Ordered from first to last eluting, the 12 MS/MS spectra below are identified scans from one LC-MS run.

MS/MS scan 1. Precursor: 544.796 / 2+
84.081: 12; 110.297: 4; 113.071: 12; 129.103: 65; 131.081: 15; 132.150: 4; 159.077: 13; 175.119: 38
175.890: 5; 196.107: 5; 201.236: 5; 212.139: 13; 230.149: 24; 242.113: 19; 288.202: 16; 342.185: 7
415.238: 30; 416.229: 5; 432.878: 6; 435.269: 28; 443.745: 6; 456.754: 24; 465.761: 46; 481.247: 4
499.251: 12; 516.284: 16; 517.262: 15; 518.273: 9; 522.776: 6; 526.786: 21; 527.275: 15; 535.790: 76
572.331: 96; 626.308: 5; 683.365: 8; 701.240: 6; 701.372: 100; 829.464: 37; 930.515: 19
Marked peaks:
175.119: y1+ +R
288.202: y2+ +I
435.269: y3+ +F
572.331: y4+ +H
701.372: y5+ +E
829.464: y6+ +K
415.238: y6++
930.515: y7+ +T
465.761: y7++
516.284: y8++ +T
159.077: b2+ +GT
517.262: b5+ +TKE
683.365: y5-H2O+
342.185: y5-H2O++
456.754: y7-H2O++
242.113: b3-H2O+
499.251: b5-H2O+
131.081: a2+
535.790: parent-H2O++
212.139: internal TK-H2O
230.149: internal TK
84.081: K-NH3 immonium
Ranking:
1. GTTKEHFIR, 99%
Modifications: none | Calculated monoisotopic mass: 1087.5774 Da | Observed mass: 1087.577 Da

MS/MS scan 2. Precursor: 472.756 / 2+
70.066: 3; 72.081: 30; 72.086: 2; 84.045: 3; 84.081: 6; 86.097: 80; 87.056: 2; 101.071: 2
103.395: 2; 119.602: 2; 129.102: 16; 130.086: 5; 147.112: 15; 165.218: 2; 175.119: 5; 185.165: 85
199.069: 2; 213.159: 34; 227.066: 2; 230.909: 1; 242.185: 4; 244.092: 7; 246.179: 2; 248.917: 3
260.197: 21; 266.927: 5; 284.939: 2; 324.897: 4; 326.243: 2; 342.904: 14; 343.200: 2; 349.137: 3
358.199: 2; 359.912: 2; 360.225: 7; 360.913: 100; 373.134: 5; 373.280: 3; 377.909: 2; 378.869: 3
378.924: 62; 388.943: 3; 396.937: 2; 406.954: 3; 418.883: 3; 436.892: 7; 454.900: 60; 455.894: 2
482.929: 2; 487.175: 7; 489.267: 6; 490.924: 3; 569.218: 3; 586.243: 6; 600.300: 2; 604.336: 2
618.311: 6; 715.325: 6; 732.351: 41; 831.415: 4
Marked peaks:
147.112: y1+ +K
246.179: y2+ +V
360.225: y3+ +N
489.267: y4+ +E
618.311: y5+ +E
732.351: y6+ +N
831.415: y7+ +V
213.159: b2+ +LV
129.102: y1-H2O+
130.086: y1-NH3+
343.200: y3-NH3+
600.300: y5-H2O+
715.325: y6-NH3+
185.165: a2+
244.092: internal NE
373.134: internal NEE
487.175: internal NEEN
72.081: V immonium
84.045: E-H2O immonium
84.081: K-NH3 immonium
86.097: L/I immonium
87.056: N immonium
Ranking:
1. LVNEENVK, 99%
Modifications: none | Calculated monoisotopic mass: 943.4975 Da | Observed mass: 943.497 Da

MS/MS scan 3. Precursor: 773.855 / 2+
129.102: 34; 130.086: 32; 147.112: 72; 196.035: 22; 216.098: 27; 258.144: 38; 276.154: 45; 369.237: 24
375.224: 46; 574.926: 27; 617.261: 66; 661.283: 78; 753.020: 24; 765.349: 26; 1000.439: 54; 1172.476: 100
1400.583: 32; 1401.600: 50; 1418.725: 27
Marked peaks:
147.112: y1+ +K
276.154: y2+ +E
375.224: y3+ +V
1172.476: b11+
1400.583: b13+ +VE
129.102: y1-H2O+
130.086: y1-NH3+
258.144: y2-H2O+
Ranking:
1. DANAERDVEGDVEK, 90%
Modifications: none | Calculated monoisotopic mass: 1545.6907 Da | Observed mass: 1545.695 Da

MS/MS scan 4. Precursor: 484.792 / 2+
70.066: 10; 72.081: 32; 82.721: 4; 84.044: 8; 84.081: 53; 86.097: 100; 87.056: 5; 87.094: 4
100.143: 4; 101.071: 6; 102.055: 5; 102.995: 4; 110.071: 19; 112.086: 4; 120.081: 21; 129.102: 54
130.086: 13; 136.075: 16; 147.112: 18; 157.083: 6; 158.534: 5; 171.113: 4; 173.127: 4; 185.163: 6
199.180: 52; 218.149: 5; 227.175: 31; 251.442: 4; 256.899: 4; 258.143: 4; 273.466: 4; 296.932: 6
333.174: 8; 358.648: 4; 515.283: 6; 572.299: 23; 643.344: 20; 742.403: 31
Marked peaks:
147.112: y1+ +K
218.149: y2+ +A
515.283: y5+ +PAE
258.143: y5++
572.299: y6+ +G
643.344: y7+ +A
742.403: y8+ +V
227.175: b2+ +II
129.102: y1-H2O+
130.086: y1-NH3+
199.180: a2+
171.113: internal VA
70.066: P immonium
72.081: V immonium
84.044: E-H2O immonium
84.081: K-NH3 immonium
86.097: L/I immonium
102.055: E immonium
Ranking:
1. IIVAGPAEAK, 99%
Modifications: none | Calculated monoisotopic mass: 967.5702 Da | Observed mass: 967.569 Da

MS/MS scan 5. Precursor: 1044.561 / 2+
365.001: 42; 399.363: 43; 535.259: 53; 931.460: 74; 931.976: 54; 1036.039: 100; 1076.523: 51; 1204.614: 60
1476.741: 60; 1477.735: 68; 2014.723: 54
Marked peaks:
535.259: y4+
1076.523: y9+
1204.614: y10+ +K
1476.741: y13+ +GSQ
931.460: y16++ +KEQ
1036.039: parent-NH3++
1477.735: y13+ 13C
Ranking:
1. LIKEQGSQKEGLLEMQTR, 90%
Modifications: none | Calculated monoisotopic mass: 2087.1045 Da | Observed mass: 2087.107 Da

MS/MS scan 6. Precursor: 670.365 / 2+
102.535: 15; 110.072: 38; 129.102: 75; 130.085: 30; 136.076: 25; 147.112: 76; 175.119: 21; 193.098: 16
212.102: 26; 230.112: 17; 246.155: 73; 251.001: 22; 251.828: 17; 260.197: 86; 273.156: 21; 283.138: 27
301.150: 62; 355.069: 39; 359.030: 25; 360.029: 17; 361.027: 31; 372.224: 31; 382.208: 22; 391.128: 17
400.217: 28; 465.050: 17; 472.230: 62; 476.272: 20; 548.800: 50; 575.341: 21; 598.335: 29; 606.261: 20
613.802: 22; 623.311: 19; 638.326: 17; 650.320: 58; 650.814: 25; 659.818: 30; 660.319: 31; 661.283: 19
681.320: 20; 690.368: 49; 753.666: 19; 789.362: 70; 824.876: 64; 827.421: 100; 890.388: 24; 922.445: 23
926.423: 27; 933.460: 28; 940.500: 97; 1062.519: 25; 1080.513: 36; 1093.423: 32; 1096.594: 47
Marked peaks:
147.112: y1+ +K
260.197: y2+ +I
476.272: y4+ +SE
575.341: y5+ +V
690.368: y6+ +D
827.421: y7+ +H
940.500: y8+ +I
1096.594: y10+ +GV
548.800: y10++
598.335: y11++ +V
301.150: b4+
400.217: b5+ +V
1080.513: b11+
129.102: y1-H2O+
130.085: y1-NH3+
283.138: b4-H2O+
382.208: b5-H2O+
1062.519: b11-H2O+
273.156: a4+
372.224: a5+
110.072: H immonium
Ranking:
1. GSVGVIHDVSEIK, 99%
Modifications: none | Calculated monoisotopic mass: 1338.7143 Da | Observed mass: 1338.715 Da

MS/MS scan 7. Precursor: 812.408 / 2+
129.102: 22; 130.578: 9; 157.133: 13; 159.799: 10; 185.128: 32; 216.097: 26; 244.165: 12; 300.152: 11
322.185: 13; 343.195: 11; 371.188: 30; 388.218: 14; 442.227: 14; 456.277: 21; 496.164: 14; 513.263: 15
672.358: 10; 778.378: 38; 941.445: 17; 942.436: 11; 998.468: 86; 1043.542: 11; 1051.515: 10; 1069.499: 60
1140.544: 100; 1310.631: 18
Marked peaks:
322.185: y2+ +FR
778.378: y7+
941.445: y8+ +Y
998.468: y9+ +G
1069.499: y10+ +A
1140.544: y11+ +A
1310.631: y13+ +GI
185.128: b2+ +IA
371.188: b4+ +EG
1051.515: y10-H2O+
157.133: a2+
343.195: a4+
300.152: internal EGI
Ranking:
1. IAEGIAAGYGAQAEFR, 99%
Modifications: none | Calculated monoisotopic mass: 1622.8053 Da | Observed mass: 1622.801 Da

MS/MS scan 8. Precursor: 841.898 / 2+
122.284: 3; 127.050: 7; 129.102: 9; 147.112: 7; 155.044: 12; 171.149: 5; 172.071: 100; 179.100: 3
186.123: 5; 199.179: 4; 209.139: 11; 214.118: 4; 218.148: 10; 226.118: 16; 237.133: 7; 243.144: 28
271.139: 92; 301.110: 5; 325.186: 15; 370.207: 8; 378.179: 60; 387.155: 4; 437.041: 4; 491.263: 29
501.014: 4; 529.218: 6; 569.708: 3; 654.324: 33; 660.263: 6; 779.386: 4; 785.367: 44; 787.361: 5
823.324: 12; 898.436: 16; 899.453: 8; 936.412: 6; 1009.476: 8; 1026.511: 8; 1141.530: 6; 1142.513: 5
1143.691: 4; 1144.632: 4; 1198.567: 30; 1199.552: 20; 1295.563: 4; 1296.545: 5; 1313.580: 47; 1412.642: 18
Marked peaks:
147.112: y1+ +K
218.148: y2+ +A
378.179: y3+ +C(+57.02)
491.263: y4+ +I
654.324: y5+ +Y
785.367: y6+ +M
1026.511: y8+ +QI
1141.530: y9+ +D
1198.567: y10+ +G
1313.580: y11+ +D
1412.642: y12+ +V
172.071: b2+ +GN
271.139: b3+ +V
370.207: b4+ +V
129.102: y1-H2O+
1009.476: y8-NH3+
1295.563: y11-H2O+
1296.545: y11-NH3+
155.044: b2-NH3+
243.144: a3+
186.123: internal NV-CO
214.118: internal NV
Ranking:
1. GNVVDGDQIMYIC(+57.02)AK, 99%
Modifications: carbamidomethylation on C13 | Calculated monoisotopic mass: 1681.7804 Da | Observed mass: 1681.781 Da

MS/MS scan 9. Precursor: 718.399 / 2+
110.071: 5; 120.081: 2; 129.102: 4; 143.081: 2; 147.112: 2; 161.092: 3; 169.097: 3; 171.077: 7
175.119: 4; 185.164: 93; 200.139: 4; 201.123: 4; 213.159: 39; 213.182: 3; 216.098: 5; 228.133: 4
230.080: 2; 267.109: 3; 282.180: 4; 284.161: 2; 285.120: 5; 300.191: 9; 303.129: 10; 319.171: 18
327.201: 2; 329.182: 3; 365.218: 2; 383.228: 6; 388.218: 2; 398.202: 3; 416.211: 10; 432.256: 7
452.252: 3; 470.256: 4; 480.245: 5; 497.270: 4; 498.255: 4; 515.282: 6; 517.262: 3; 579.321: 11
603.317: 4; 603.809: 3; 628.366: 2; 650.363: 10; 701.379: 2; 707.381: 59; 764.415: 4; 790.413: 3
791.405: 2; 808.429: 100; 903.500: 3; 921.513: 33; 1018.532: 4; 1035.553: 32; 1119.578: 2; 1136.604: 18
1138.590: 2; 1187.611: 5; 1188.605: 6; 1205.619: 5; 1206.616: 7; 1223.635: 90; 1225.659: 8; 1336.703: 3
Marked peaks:
175.119: y1+ +R
319.171: y3+ +GS
432.256: y4+ +L
579.321: y5+ +F
650.363: y6+ +A
707.381: y7+ +G
808.429: y8+ +T
921.513: y9+ +L
1035.553: y10+ +N
1136.604: y11+ +T
1223.635: y12+ +S
213.159: b2+ +VI
300.191: b3+ +S
515.282: b5+ +TN
628.366: b6+ +L
790.413: y8-H2O+
791.405: y8-NH3+
903.500: y9-H2O+
452.252: y9-H2O++
1018.532: y10-NH3+
1119.578: y11-NH3+
1205.619: y12-H2O+
1206.616: y12-NH3+
603.317: y12-H2O++
603.809: y12-NH3++
282.180: b3-H2O+
383.228: b4-H2O+
497.270: b5-H2O+
498.255: b5-NH3+
185.164: a2+
200.139: internal NL-CO
201.123: internal IS
216.098: internal TN
228.133: internal NL
285.120: internal STN-H2O
303.129: internal STN
329.182: internal TNL
416.211: internal ISTN
120.081: F immonium
Ranking:
1. VISTNLTGAFLGSR, 99%
Modifications: none | Calculated monoisotopic mass: 1434.7831 Da | Observed mass: 1434.783 Da

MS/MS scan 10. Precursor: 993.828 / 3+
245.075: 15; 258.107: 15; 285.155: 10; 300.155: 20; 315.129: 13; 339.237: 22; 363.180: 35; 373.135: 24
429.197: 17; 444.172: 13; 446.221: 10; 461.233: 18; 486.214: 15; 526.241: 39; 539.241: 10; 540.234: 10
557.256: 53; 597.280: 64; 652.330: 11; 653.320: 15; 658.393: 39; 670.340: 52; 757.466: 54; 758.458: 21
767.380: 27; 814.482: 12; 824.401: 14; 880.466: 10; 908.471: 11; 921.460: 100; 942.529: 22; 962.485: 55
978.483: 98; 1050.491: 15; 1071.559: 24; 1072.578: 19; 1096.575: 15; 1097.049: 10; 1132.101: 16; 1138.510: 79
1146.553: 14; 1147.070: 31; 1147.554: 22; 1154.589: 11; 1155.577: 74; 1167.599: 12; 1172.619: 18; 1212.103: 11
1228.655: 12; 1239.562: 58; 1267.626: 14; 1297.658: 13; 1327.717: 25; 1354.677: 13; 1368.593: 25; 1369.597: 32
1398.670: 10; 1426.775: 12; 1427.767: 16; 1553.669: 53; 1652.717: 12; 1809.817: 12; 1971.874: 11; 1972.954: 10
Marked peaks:
363.180: y3+ +GMR
526.241: y4+ +Y
597.280: y5+ +A
824.401: y8+ +GGI
921.460: y9+ +P
461.233: y9++
978.483: y10+ +G
1138.510: y11+ +C(+57.02)
1239.562: y12+ +T
1368.593: y13+ +E
1553.669: y15+ +GQ
1971.874: y19+
1050.491: y20++ +K
1155.577: y22++ +PL
1212.103: y23++ +I
300.155: b3+ +ALD
429.197: b4+ +E
557.256: b5+ +Q
670.340: b6+ +I
767.380: b7+ +P
880.466: b8+ +L
1228.655: b11+ +KYG
1327.717: b12+ +V
1426.775: b13+ +V
1146.553: y22-H2O++
1147.070: y22-NH3++
1267.626: y24-NH3++
539.241: b5-H2O+
540.234: b5-NH3+
652.330: b6-H2O+
653.320: b6-NH3+
1154.589: b10-NH3+
245.075: internal DE
258.107: internal EQ
285.155: internal VGQ
315.129: internal GQE
339.237: internal PLK
373.135: internal DEQ
486.214: internal LDEQ
658.393: internal PLKYGV
1369.597: y13+ 13C
1427.767: b13+ 13C
Ranking:
1. ALDEQIPLKYGVVGQETC(+57.02)GPGGIAYGMR, 99%
Modifications: carbamidomethylation on C18 | Calculated monoisotopic mass: 2978.4630 Da | Observed mass: 2978.462 Da

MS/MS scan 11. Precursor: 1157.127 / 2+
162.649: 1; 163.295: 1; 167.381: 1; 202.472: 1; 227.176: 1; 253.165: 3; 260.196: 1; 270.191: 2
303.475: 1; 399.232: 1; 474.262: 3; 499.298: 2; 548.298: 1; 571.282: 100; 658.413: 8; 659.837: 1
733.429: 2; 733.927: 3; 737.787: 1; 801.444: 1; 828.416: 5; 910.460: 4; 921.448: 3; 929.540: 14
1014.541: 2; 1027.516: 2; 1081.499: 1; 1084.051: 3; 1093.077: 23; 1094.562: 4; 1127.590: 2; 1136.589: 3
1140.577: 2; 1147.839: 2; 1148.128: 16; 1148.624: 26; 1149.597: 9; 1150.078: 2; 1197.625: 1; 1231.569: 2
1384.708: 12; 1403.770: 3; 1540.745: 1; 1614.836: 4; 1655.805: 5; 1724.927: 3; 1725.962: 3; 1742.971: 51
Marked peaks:
260.196: y2+ +LK
658.413: y6+
929.540: y8+ +RD
1403.770: y12+
1742.971: y15+ +PLE
270.191: b2+ +IR
399.232: b3+ +E
571.282: b5+ +GD
910.460: b8+ +PLE
1384.708: b12+
828.416: b14++ +RD
921.448: b16++ +GE
1027.516: b18++ +VI
1724.927: y15-H2O+
1725.962: y15-NH3+
253.165: b2-NH3+
1148.128: parent-H2O++
1148.624: parent-NH3++
227.176: internal IL
Ranking:
1. IREGDPLEIFVDRDGEVILK, 90%
Modifications: none | Calculated monoisotopic mass: 2312.2376 Da | Observed mass: 2312.239 Da

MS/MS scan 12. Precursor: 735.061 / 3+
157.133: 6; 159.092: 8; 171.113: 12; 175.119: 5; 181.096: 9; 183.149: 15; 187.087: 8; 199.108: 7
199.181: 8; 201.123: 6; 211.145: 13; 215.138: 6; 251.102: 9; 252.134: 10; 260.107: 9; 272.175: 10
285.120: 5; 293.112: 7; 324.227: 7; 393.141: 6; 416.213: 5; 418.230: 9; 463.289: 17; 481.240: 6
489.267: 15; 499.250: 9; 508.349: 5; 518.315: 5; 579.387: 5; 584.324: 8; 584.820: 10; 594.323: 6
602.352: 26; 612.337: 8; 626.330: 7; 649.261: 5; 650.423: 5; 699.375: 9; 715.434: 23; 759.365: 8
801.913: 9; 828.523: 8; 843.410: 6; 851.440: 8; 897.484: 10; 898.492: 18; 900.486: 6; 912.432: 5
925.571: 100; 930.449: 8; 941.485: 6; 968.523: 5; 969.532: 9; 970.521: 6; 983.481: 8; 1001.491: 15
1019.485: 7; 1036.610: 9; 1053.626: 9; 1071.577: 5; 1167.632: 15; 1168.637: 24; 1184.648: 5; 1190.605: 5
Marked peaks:
418.230: y4+
489.267: y5+ +A
602.352: y6+ +L
715.434: y7+ +I
828.523: y8+ +L
925.571: y9+ +P
463.289: y9++
1053.626: y10+ +Q
416.213: b5+
1019.485: b12+
1036.610: y10-NH3+
518.315: y10-H2O++
1167.632: y11-NH3+
584.324: y11-NH3++
285.120: b4-H2O+
499.250: b6-H2O+
612.337: b7-H2O+
699.375: b8-H2O+
843.410: b10-H2O+
930.449: b11-H2O+
1001.491: b12-H2O+
183.149: internal PL-CO
201.123: internal SL
211.145: internal PL
215.138: internal LT
260.107: internal MQ
324.227: internal PLI
508.349: internal PLILA
579.387: internal PLILAA
Ranking:
1. ASGSLTISGSSAMQPLILAAAEK, 90%
Modifications: none | Calculated monoisotopic mass: 2202.1566 Da | Observed mass: 2202.161 Da

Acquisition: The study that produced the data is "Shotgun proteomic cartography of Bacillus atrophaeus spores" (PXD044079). Source species: Bacillus atrophaeus ATCC 9372. Sample details: strain: ATCC 9372; material: spores; extract: SDS-PAGE single band, trypsin digest. Digestion of the proteins employed trypsin. Acquisition instrument: Q Exactive HF.